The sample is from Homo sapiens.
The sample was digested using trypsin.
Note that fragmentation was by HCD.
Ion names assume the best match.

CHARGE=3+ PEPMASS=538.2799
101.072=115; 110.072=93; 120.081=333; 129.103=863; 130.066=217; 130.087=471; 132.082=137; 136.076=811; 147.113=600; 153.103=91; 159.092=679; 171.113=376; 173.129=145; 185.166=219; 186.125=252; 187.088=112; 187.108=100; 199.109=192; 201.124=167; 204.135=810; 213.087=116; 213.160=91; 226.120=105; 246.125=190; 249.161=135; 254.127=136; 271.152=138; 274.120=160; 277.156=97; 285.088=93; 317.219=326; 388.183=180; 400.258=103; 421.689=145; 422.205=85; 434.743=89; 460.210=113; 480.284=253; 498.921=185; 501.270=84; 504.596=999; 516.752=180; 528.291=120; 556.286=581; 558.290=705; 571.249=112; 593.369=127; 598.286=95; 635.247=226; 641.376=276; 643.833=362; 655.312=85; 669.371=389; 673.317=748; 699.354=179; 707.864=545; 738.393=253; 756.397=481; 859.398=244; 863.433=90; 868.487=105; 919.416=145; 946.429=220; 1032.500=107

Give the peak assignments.
147.113 y1
204.135 y2
317.219 y3
480.284 y4
593.369 y5
643.833 y11++
707.864 y12++
756.397 y13++
504.596 y13+++
199.109 b2
129.103 y1-H2O
130.087 y1-NH3
186.125 y2-H2O
187.108 y2-NH3
699.354 y12-NH3++
171.113 a2
101.072 imm. Q
136.076 imm. Y

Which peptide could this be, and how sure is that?
TPQGREYGMIYLGK - very strong